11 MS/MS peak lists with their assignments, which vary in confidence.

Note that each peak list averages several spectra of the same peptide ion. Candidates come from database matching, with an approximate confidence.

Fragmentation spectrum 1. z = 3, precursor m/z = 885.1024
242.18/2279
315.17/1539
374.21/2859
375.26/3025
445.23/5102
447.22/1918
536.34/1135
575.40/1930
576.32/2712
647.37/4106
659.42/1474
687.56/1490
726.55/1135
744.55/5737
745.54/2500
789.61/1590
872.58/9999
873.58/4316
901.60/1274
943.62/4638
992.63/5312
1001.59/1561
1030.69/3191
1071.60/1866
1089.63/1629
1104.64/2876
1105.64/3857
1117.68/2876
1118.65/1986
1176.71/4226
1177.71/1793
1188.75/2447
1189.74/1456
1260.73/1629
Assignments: y3 at 375.26, y6 at 687.56, y7 at 744.55, y9 at 872.58, y10 at 943.62, y11 at 1030.69, y12 at 1117.68, b3 at 374.21, b7++ at 447.22, b22++ at 1104.64, y2-H2O at 242.18, y7-H2O at 726.55, b9-H2O at 1089.63, b11-NH3 at 1260.73, b24-H2O++ or b10-H2O at 1188.75, y7 13C at 745.54, y9 13C at 873.58, y12 13C at 1118.65
Sequence: EM(ox)PWPHVLTVAGSDSSAGAGIQADIK 80% / EMPW(ox)PHVLTVAGSDSSAGAGIQADIK 10%
Too few site-determining ions to place the modification firmly.

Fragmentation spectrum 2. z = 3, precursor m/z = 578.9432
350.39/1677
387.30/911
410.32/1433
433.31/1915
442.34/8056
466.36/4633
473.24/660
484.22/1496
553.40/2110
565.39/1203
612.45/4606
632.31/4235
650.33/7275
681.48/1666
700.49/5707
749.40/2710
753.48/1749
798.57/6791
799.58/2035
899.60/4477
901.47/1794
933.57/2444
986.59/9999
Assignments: y4 at 442.34, y6 at 612.45, y7++ at 350.39, y8 at 798.57, y9 at 899.60, y10 at 986.59, b6 at 650.33, b7 at 749.40, y7-H2O at 681.48, b6-H2O at 632.31, b11-H2O++ at 553.40, y8 13C at 799.58
Sequence: C(cam)GVDSMVSTVSAVHASK 90%
From protein: Cysteine proteinase 1 (CCP1, Q10716)

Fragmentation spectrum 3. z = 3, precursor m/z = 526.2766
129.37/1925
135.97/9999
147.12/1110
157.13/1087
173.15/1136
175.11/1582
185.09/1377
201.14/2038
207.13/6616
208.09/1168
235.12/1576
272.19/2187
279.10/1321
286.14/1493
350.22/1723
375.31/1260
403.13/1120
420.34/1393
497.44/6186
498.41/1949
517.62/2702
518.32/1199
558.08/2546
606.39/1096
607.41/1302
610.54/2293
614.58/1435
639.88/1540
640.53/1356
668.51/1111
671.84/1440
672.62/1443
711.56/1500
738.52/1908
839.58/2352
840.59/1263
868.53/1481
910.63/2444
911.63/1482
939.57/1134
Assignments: y1 at 147.12, y4 at 497.44, y5 at 610.54, y6 at 738.52, y7 at 839.58, y8 at 910.63, y10++ at 558.08, y11++ at 614.58, y12++ at 671.84, b2 at 235.12, b3 at 350.22, a2 at 207.13, y7++ or b8++ at 420.34, Imm-Y at 135.97, y4 13C at 498.41, y7 13C at 840.59, y8 13C at 911.63
Sequence: AYDLGM(ox)ATQLPRPK 99%

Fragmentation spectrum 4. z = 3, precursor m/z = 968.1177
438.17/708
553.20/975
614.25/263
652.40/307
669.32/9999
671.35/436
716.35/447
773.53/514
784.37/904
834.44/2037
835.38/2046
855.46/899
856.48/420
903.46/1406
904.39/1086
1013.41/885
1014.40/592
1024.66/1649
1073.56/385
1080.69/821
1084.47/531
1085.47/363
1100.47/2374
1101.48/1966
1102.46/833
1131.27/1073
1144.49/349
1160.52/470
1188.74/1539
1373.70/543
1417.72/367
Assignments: y7 at 669.32, y8 at 784.37, y9 at 855.46, y11 at 1013.41, y12 at 1084.47, y17++ at 835.38, y18++ at 903.46, y22++ at 1080.69, y23++ at 1131.27, y24++ at 1188.74, b20++ at 1024.66, y7-NH3 at 652.40, a6 at 614.25, y9 13C at 856.48, y11 13C at 1014.40, y12 13C at 1085.47
Sequence: ADPNEDTGIALHHC(cam)TVSASAADPAPAGTR 90%

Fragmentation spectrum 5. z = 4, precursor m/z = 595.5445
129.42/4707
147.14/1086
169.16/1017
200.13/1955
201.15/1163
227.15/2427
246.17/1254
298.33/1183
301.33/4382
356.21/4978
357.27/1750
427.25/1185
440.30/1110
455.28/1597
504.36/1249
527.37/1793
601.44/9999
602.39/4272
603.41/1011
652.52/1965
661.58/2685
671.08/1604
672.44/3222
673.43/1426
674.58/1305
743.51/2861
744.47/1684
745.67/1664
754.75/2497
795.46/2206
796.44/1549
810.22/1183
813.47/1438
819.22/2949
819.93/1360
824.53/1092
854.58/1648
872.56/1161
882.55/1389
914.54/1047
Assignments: y1 at 147.14, y2 at 246.17, y4 at 504.36, y5 at 601.44, y5++ at 301.33, y6 at 672.44, y7 at 743.51, y8 at 872.56, b7 at 813.47, b14++ at 754.75, b15++ at 819.22, b4-H2O at 440.30, b7-H2O at 795.46, b12-H2O++ at 661.58, b15-H2O++ at 810.22, a5 at 527.37, a8 at 882.55, b16++ or y8-H2O at 854.58, y5 13C at 602.39, y6 13C at 673.43, y7 13C at 744.47
Sequence: EEAKPEEPKTEAPAEAAPEEVK 90%

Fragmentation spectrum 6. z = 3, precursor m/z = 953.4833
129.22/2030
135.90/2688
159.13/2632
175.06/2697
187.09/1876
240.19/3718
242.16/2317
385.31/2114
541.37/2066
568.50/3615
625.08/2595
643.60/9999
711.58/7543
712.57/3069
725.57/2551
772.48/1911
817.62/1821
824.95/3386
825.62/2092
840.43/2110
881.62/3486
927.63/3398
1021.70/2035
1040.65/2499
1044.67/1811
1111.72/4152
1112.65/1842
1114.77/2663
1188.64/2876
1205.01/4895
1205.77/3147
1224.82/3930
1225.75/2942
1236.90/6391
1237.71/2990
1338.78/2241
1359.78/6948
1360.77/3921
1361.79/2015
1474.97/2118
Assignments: y1 at 175.06, y3 at 385.31, y5 at 541.37, y7 at 725.57, y8 at 840.43, y9 at 927.63, y10 at 1040.65, y11 at 1111.72, y12 at 1224.82, y14 at 1474.97, y19++ at 1021.70, y21++ at 1114.77, y23++ at 1236.90, y23+++ at 824.95, b2 at 159.13, b12++ at 643.60, b24+++ at 825.62, b3-H2O at 240.19, y11 13C at 1112.65, y12 13C at 1225.75
Sequence: ASVEPM(ox)GEESDHVHIIALSDALGVPIR 99%

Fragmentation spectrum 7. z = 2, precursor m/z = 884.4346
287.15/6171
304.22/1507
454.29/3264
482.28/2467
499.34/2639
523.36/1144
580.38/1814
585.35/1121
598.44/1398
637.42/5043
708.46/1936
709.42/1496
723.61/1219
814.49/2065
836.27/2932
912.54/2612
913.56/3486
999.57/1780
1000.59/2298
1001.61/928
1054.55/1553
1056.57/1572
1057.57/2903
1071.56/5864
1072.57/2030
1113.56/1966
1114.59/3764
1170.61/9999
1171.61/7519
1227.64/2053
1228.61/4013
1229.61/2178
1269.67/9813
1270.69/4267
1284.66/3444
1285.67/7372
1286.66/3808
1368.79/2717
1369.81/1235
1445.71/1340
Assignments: y5 at 585.35, y7 at 814.49, y9 at 1071.56, y10 at 1170.61, y11 at 1269.67, y12 at 1368.79, b3 at 287.15, b5 at 499.34, b6 at 598.44, y4-NH3 at 454.29, y9-NH3 at 1054.55, b5-NH3 at 482.28, b6-H2O at 580.38, y9 13C at 1072.57, y10 13C at 1171.61, y11 13C at 1270.69, y12 13C at 1369.81
Sequence: DGNLVVVQEDNNAPQR 90%

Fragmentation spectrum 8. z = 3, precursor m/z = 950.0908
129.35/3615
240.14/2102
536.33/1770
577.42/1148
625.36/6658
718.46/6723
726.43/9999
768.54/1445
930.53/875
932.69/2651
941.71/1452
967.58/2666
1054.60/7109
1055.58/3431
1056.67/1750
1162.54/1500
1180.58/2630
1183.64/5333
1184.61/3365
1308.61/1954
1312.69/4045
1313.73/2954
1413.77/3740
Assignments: y5 at 625.36, y6 at 726.43, y8 at 967.58, y9 at 1054.60, y10 at 1183.64, y11 at 1312.69, y12 at 1413.77, b16++ at 941.71, y4-H2O at 536.33, b10-NH3 at 1162.54, b16-H2O++ at 932.69, a5 at 577.42, b6 or b12++ at 718.46, y9 13C at 1055.58, y10 13C at 1184.61, y11 13C at 1313.73
Sequence: EHPLQIC(cam)DGEQQTEESQLTAEYDK 90%

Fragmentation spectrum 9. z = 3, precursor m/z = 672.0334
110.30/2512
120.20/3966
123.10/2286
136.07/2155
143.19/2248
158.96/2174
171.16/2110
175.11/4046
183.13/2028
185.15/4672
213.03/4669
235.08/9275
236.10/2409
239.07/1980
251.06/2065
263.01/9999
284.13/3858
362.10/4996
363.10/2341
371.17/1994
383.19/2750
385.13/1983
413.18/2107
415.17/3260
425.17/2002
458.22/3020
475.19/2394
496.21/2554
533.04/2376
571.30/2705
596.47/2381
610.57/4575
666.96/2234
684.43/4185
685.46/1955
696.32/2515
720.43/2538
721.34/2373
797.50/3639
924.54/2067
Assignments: y2 at 284.13, y3 at 383.19, y4 at 496.21, y6 at 696.32, y7++ at 413.18, y8 at 924.54, b2 at 263.01, b3 at 362.10, b4 at 475.19, a2 at 235.08, Imm-F at 120.20
Sequence: DFVLVAADTSAVQ(deam)SILVHK 99%

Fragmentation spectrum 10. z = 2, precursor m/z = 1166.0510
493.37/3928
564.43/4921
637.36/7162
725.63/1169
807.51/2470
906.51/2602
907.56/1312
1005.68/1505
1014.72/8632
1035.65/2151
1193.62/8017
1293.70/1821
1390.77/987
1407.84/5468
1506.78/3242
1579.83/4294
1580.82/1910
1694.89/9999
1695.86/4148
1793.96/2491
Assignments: y5 at 493.37, y6 at 564.43, y10 at 1035.65, y12 at 1193.62, y14 at 1407.84, y15 at 1506.78, y17 at 1694.89, y18 at 1793.96, y20++ at 1014.72, b6 at 637.36, y14-NH3 at 1390.77, y20-H2O++ at 1005.68, b8-H2O at 807.51, b9-H2O at 906.51, b9-H2O 13C at 907.56, y17 13C at 1695.86
Sequence: DTSPHVSTVDVSANEVEATGTSK 90%

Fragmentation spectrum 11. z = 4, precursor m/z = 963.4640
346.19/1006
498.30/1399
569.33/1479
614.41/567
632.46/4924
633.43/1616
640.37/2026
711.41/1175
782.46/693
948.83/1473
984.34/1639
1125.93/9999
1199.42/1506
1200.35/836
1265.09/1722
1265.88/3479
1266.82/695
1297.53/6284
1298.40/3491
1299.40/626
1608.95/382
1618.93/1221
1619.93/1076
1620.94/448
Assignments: y5 at 632.46, y14 at 1608.95, y17++ at 948.83, y18++ at 984.34, y20++ at 1125.93, y21++ at 1199.42, y23++ at 1297.53, y5-H2O at 614.41, b4-H2O at 498.30, b5-H2O at 569.33, b6-H2O at 640.37, b7-H2O at 711.41, b8-H2O at 782.46, y5 13C at 633.43
Sequence: EQEEAAAASEELPVM(ox)PWATSVASGYTLLRDPHHNK 60%

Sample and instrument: The sample derives from Zea mays. Fragmentation was done with HCD. Fragment m/z values are accurate only to about 0.5.